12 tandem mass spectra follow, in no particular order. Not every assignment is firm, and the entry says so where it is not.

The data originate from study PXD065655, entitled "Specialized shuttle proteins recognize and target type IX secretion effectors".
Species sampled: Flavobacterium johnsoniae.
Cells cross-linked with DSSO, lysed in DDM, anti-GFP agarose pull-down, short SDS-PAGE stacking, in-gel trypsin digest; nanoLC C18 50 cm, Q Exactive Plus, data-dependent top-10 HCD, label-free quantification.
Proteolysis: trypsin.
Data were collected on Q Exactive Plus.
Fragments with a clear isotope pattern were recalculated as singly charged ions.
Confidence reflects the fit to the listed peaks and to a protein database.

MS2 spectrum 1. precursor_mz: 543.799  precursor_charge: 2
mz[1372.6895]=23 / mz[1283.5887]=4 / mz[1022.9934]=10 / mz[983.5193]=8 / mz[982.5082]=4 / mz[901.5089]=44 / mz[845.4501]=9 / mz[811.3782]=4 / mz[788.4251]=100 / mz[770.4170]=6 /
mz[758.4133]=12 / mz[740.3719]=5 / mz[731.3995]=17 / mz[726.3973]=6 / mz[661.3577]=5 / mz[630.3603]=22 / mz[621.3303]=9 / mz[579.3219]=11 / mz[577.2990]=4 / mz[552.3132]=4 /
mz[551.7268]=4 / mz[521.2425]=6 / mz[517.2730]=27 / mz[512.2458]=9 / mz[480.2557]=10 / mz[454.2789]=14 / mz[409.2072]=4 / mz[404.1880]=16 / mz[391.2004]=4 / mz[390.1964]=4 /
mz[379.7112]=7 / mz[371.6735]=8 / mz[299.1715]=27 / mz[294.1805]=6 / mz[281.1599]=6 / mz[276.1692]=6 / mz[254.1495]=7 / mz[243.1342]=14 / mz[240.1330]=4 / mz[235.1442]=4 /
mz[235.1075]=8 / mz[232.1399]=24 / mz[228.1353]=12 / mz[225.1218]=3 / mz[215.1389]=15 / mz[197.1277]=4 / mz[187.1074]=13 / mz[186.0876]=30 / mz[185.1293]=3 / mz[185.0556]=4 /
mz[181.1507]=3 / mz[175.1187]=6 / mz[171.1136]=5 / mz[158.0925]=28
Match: NALGTILGN[Deamidated]GR
Posterior probability: 98%
Theoretical neutral mass: 1085.5829 Da; Residues the ladder does not order: N1-A2, G8-N9
Identified fragments: a(2) 158.0925, int(LG) 171.1136, y(1) 175.1187, int(AL) 185.1293, b(2) 186.0876, int(TI-H2O) 197.1277, int(TI) 215.1389, y(2) 232.1399, b(3)-H2O 281.1599, b(3) 299.1715, y(4) 404.1880, y(5) 517.2730, b(6)-H2O 552.3132, y(6) 630.3603, y(7) 731.3995, y(8)-H2O 770.4170, y(8) 788.4251, y(9) 901.5089

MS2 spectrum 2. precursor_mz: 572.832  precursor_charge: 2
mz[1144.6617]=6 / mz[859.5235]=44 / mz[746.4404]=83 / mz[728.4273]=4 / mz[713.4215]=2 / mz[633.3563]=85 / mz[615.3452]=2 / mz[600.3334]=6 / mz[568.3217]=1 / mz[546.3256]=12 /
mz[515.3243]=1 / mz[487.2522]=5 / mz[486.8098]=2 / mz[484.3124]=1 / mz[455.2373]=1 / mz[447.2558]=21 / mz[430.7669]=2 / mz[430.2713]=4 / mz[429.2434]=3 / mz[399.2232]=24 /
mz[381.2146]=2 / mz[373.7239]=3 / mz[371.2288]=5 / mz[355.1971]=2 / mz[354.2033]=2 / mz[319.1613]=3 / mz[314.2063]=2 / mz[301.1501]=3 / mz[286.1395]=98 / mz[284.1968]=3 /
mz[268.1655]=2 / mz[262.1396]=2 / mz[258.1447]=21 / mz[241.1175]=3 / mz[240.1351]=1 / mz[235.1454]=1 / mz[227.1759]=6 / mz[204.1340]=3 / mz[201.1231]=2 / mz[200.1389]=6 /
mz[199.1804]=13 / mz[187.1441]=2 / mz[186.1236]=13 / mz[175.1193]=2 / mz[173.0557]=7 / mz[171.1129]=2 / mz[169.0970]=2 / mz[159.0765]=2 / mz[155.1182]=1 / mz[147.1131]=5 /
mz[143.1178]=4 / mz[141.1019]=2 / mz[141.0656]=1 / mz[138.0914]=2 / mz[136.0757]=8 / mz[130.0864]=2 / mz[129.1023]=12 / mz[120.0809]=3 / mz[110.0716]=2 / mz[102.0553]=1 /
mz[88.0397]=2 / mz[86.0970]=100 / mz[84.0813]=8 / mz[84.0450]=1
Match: DGLLISVKD[Carbamidomethyl]K
Posterior probability: 70%
Alternatives: anything else (confidence 30%)
Identified fragments: imm. K-NH3 84.0813, imm. L/I 86.0970, a(1) 88.0397, y(1)-H2O 129.1023, y(1)-NH3 130.0864, int(GL-CO) 143.1178, y(1) 147.1131, int(GL) 171.1129, b(2) 173.0557, int(LL-CO) 199.1804, int(IS) 201.1231, int(LL) 227.1759, a(3) 258.1447, int(GLL) 284.1968, b(3) 286.1395, y(2)-H2O 301.1501, int(LIS) 314.2063, y(2) 319.1613, a(4) 371.2288, y(6)(2+) 373.7239, b(4)-H2O 381.2146, b(4) 399.2232, y(3)-H2O 429.2434, y(3) 447.2558, y(8)(2+) 486.8098, int(SVKD[Carbamidomethyl]) 487.2522, y(9)(2+) 515.3243, y(4) 546.3256, y(5)-H2O 615.3452, y(5) 633.3563, y(6)-H2O 728.4273, y(6) 746.4404, y(7) 859.5235, prec 1144.6617

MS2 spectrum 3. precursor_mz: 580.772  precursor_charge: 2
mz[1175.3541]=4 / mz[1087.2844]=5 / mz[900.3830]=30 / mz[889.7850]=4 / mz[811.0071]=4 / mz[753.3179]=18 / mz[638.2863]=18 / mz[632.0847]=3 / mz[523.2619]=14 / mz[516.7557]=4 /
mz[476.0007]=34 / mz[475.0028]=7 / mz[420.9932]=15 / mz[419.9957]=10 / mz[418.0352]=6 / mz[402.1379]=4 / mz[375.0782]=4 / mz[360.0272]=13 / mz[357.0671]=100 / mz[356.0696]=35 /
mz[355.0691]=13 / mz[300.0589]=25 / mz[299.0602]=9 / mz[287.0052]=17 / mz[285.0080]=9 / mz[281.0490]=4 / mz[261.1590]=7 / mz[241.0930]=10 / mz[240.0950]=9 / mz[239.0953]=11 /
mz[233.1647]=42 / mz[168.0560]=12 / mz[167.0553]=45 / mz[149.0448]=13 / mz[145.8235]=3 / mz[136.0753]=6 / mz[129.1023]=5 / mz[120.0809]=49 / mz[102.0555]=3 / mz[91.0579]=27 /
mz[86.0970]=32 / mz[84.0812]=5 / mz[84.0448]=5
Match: FLFDN[Deamidated]GYQR
Posterior probability: 98%
Theoretical neutral mass: 1159.5298 Da; Residues the ladder does not order: F1-L2, G6-R9
Identified fragments: imm. Q-NH3 84.0448, imm. L/I 86.0970, imm. F 120.0809, imm. Y 136.0753, a(2) 233.1647, b(2) 261.1590, b(4) 523.2619, b(5) 638.2863, y(6) 753.3179, y(7) 900.3830

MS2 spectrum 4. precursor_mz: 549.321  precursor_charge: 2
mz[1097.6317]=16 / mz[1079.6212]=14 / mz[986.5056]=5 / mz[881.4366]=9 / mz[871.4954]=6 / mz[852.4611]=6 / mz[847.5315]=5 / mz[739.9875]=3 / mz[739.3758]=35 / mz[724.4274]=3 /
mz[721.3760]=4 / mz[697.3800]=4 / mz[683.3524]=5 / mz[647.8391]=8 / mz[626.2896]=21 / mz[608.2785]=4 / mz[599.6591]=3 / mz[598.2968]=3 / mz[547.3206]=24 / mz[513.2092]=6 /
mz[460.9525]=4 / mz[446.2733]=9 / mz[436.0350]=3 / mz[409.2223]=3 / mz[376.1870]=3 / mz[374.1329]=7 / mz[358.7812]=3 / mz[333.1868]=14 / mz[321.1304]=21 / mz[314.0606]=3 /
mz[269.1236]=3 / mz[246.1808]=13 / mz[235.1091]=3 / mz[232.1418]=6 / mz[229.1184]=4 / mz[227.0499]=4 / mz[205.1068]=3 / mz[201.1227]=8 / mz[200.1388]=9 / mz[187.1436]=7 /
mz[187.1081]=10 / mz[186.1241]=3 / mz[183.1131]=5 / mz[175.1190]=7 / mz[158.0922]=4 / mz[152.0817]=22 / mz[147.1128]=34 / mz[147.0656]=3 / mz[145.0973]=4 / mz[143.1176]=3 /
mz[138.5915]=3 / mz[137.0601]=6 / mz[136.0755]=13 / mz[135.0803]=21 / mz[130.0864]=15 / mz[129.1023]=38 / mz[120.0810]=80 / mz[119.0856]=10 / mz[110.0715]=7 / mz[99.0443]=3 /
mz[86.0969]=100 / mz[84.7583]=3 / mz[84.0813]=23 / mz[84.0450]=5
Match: [Acetyl]-HADFLILVK
Posterior probability: 90%
Theoretical neutral mass: 1096.6281 Da; Residues the ladder does not order: H1-A2, D3-F4
Identified fragments: imm. K-NH3 84.0813, imm. L/I 86.0969, imm. H 110.0715, imm. F 120.0810, y(1)-H2O 129.1023, y(1)-NH3 130.0864, y(1) 147.1128, a(1) 152.0817, y(2) 246.1808, int(DFL) 376.1870, b(4) 513.2092, a(5) 598.2968, b(5)-H2O 608.2785, b(5) 626.2896, b(6) 739.3758, y(7) 847.5315, b(7) 852.4611, prec 1097.6317

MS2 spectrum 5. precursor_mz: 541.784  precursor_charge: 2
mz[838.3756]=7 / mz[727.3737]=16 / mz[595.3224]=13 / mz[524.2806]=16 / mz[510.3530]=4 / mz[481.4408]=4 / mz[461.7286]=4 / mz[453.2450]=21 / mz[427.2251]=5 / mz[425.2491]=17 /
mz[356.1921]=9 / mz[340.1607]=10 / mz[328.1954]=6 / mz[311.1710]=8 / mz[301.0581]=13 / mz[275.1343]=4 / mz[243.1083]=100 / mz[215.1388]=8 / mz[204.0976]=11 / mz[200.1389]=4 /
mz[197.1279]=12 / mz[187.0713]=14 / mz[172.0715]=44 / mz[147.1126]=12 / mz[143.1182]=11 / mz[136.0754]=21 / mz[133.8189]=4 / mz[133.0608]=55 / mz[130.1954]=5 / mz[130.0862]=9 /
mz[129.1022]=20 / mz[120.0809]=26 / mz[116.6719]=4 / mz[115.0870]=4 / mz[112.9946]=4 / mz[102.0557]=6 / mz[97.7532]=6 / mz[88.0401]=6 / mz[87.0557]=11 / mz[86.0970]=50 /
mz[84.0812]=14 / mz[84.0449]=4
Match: GNALPAGGGIAAN
Posterior probability: 99%
Theoretical neutral mass: 1081.5516 Da; Residues the ladder does not order: G1-N2, G7-I10
Identified fragments: imm. L/I 86.0970, imm. N 87.0557, y(1) 133.0608, b(2) 172.0715, y(2)-NH3 187.0713, y(2) 204.0976, b(3) 243.1083, y(3) 275.1343, a(4) 328.1954, int(PAGGG) 340.1607, b(4) 356.1921, a(5) 425.2491, b(5) 453.2450, b(6) 524.2806, y(9) 727.3737

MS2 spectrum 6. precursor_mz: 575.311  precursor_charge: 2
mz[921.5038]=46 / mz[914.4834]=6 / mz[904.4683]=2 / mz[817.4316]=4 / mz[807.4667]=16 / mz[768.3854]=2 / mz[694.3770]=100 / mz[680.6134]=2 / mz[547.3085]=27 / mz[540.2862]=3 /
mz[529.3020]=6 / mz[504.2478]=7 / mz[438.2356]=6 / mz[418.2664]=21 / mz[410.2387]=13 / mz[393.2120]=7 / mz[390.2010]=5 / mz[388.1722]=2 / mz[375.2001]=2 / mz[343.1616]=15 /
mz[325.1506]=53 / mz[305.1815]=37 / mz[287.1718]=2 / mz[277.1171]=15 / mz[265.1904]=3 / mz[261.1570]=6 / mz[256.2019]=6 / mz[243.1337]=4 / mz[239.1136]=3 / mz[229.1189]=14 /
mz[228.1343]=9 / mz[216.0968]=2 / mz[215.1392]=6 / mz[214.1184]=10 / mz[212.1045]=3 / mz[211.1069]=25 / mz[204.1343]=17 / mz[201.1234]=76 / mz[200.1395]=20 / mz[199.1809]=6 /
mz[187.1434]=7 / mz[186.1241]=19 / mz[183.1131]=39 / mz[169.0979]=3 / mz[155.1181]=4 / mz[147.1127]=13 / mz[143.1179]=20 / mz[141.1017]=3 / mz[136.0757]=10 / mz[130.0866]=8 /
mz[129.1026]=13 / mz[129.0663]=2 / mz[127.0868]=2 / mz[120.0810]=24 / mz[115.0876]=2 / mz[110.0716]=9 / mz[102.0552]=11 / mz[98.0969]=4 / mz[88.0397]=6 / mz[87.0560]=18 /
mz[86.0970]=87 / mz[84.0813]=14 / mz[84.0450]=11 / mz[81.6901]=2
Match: unknown

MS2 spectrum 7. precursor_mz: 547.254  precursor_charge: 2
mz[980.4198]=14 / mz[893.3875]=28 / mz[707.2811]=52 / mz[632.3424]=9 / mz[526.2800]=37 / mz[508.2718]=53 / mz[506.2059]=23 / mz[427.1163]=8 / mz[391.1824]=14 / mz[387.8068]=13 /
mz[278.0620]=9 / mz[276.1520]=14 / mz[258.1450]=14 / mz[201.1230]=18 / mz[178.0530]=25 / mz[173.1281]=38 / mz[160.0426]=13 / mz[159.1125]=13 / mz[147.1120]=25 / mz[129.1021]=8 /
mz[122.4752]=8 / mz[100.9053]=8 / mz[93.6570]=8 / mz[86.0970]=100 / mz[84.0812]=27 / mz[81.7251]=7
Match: LSSVSNN[Deamidated]DEK
Posterior probability: 95%
Theoretical neutral mass: 1092.4935 Da; Residues the ladder does not order: S3-V4, S5-N6
Identified fragments: imm. K-NH3 84.0812, imm. L/I 86.0970, y(1)-H2O 129.1021, y(1) 147.1120, a(2) 173.1281, b(2) 201.1230, y(2)-H2O 258.1450, y(2) 276.1520, y(3) 391.1824, y(4) 506.2059, y(6) 707.2811, y(8) 893.3875, y(9) 980.4198

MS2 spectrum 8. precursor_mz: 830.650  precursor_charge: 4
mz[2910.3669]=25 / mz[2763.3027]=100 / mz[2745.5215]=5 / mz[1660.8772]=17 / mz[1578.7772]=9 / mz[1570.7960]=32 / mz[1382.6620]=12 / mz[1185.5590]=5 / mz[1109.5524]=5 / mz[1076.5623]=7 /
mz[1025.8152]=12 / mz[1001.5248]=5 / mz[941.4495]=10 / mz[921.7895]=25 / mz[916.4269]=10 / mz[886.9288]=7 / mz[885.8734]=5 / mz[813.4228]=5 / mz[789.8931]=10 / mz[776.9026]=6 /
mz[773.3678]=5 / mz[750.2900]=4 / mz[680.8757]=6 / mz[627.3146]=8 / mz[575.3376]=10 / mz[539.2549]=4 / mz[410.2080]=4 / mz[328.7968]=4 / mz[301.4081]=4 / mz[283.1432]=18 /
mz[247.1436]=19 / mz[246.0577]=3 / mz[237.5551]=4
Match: FVYFPDENHWVLH[Carbamidomethyl]PQNAQVWQGEFFK
Posterior probability: 35%
Alternatives: anything else (confidence 65%)
Identified fragments: b(2) 247.1436, b(3) 410.2080, int(PQNAQ) 539.2549, y(5) 627.3146, y(13)(2+) 789.8931, y(14)(2+) 886.9288, y(22)(3+) 921.7895, y(7) 941.4495, y(13) 1578.7772, y(22) 2763.3027, y(23) 2910.3669

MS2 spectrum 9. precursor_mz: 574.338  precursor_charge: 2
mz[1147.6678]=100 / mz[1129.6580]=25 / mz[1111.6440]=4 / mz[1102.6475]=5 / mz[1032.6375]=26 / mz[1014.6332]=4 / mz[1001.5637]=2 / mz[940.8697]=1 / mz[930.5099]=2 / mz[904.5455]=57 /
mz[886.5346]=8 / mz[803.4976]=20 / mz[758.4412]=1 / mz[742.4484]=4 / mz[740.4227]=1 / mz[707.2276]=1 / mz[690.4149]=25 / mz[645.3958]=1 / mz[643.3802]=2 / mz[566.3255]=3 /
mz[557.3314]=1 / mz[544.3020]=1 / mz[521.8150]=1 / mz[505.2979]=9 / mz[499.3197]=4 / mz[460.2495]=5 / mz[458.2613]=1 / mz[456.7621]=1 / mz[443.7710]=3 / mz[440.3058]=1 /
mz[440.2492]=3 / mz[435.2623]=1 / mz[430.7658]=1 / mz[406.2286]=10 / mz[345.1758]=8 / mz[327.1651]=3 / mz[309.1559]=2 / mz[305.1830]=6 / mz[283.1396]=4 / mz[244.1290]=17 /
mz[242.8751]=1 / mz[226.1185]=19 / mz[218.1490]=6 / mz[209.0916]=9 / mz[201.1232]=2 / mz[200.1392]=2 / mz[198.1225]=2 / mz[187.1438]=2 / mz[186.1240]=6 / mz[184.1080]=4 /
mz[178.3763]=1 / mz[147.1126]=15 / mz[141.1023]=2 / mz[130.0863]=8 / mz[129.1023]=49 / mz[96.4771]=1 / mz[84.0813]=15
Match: DKTIK[Carbamidomethyl]VTSAK
Posterior probability: 90%
Theoretical neutral mass: 1146.6608 Da; Residues the ladder does not order: none
Identified fragments: imm. K-NH3 84.0813, y(1)-H2O 129.1023, y(1)-NH3 130.0863, y(1) 147.1126, y(2)-H2O 200.1392, y(2)-NH3 201.1232, y(2) 218.1490, b(2)-H2O 226.1185, b(2) 244.1290, y(3) 305.1830, b(3)-H2O 327.1651, b(3) 345.1758, y(4) 406.2286, b(4)-H2O 440.2492, y(8)-H2O(2+) 443.7710, b(8)-H2O(2+) 456.7621, b(4) 458.2613, int(TIK[Carbamidomethyl]V) 499.3197, y(5) 505.2979, b(5) 643.3802, y(6) 690.4149, b(6) 742.4484, y(7) 803.4976, y(8)-H2O 886.5346, y(8) 904.5455, b(9) 1001.5637, y(9)-H2O 1014.6332, y(9) 1032.6375, prec 1147.6678

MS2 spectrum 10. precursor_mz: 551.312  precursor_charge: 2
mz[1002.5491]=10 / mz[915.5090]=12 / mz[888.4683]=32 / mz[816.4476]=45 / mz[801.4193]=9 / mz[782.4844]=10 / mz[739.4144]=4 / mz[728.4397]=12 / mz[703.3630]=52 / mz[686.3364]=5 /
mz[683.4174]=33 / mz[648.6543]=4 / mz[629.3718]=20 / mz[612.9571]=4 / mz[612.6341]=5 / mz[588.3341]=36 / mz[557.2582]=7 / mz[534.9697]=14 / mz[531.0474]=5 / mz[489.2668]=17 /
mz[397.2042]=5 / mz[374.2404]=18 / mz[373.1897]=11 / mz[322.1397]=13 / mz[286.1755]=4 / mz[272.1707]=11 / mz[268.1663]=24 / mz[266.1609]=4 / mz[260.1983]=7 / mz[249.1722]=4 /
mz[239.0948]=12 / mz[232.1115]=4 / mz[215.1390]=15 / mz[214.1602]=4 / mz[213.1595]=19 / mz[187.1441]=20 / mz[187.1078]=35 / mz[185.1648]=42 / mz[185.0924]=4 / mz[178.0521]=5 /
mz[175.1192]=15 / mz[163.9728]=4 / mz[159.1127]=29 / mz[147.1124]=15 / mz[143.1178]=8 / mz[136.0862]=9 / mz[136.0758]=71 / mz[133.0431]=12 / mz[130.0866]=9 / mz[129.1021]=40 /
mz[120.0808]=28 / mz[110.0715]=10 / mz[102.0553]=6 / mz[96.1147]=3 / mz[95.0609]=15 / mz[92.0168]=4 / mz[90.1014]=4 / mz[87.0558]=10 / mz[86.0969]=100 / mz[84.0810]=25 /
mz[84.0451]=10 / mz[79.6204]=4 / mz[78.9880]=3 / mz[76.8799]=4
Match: VSVIDVN[Deamidated]NIK
Posterior probability: 95%
Theoretical neutral mass: 1100.6077 Da; Residues the ladder does not order: none
Identified fragments: imm. K-NH3 84.0810, imm. L/I 86.0969, imm. N 87.0558, y(1)-H2O 129.1021, y(1)-NH3 130.0866, y(1) 147.1124, a(2) 159.1127, int(VI-CO) 185.1648, b(2) 187.1078, int(VI) 213.1595, y(2) 260.1983, b(3)-H2O 268.1663, b(3) 286.1755, y(3) 374.2404, y(4) 489.2668, y(5) 588.3341, y(6)-NH3 686.3364, y(6) 703.3630, y(7) 816.4476, y(8) 915.5090, y(9) 1002.5491

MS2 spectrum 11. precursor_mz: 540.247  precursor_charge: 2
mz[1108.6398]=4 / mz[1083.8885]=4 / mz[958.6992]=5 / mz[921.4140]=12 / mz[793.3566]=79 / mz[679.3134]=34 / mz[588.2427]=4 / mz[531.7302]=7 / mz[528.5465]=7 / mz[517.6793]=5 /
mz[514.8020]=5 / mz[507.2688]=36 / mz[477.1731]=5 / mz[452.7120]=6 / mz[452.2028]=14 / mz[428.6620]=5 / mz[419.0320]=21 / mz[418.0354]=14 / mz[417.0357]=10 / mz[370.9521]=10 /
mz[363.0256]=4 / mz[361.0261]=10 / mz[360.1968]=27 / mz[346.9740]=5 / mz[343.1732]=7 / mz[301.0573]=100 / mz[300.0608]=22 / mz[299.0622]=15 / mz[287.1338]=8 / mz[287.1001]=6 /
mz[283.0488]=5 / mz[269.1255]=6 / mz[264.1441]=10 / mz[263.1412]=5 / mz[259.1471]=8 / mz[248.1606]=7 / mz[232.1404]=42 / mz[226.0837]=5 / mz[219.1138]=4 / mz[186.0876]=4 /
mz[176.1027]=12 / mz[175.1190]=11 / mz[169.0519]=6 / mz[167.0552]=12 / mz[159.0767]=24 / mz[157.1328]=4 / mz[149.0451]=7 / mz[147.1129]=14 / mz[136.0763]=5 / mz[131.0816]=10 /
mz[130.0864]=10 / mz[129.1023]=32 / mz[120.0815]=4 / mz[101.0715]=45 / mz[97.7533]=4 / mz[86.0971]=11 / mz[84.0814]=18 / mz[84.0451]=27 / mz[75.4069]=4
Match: TGQND[Carbamidomethyl]FQGR
Posterior probability: 90%
Theoretical neutral mass: 1078.4792 Da; Residues the ladder does not order: T1-G2
Identified fragments: imm. Q-NH3 84.0451, imm. Q 101.0715, imm. F 120.0815, a(2) 131.0816, b(2) 159.0767, y(1) 175.1190, y(2) 232.1404, b(3)-H2O 269.1255, b(3) 287.1338, y(3)-NH3 343.1732, y(3) 360.1968, y(7)-H2O(2+) 452.2028, y(4) 507.2688, prec-NH3(2+) 531.7302, y(5) 679.3134, y(6) 793.3566, y(7) 921.4140

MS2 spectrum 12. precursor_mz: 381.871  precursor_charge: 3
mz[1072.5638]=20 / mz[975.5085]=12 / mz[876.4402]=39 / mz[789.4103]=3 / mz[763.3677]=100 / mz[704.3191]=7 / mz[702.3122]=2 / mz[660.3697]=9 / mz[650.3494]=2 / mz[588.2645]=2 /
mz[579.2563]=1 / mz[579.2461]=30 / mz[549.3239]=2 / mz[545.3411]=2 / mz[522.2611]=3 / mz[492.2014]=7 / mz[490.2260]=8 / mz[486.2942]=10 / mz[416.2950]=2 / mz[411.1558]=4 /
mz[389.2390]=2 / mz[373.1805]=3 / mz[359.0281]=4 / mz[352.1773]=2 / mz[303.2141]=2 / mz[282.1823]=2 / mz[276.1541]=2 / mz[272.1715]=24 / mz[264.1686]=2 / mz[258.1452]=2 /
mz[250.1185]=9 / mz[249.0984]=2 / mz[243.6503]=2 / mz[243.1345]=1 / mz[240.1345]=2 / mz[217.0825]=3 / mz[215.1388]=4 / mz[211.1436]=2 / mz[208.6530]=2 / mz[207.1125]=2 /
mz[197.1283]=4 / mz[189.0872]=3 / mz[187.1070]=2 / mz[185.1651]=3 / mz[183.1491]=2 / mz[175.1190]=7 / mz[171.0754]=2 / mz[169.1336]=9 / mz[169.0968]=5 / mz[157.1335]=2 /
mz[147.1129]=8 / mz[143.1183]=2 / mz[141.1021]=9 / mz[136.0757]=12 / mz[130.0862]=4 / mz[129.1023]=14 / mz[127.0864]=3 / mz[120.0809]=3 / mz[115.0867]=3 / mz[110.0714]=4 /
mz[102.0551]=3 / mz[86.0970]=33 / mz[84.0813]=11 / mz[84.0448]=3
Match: APVSEN[Deamidated]ELKR
Posterior probability: 99%
Theoretical neutral mass: 1142.5932 Da; Residues the ladder does not order: none
Identified fragments: imm. E-H2O 84.0448, imm. K-NH3 84.0813, imm. L/I 86.0970, imm. E 102.0551, a(2) 141.1021, b(2) 169.0968, y(1) 175.1190, y(3)(2+) 208.6530, y(4)-H2O(2+) 264.1686, y(2) 303.2141, y(3) 416.2950, y(4) 545.3411, y(5) 660.3697, y(6) 789.4103, y(7) 876.4402, y(8) 975.5085, y(9) 1072.5638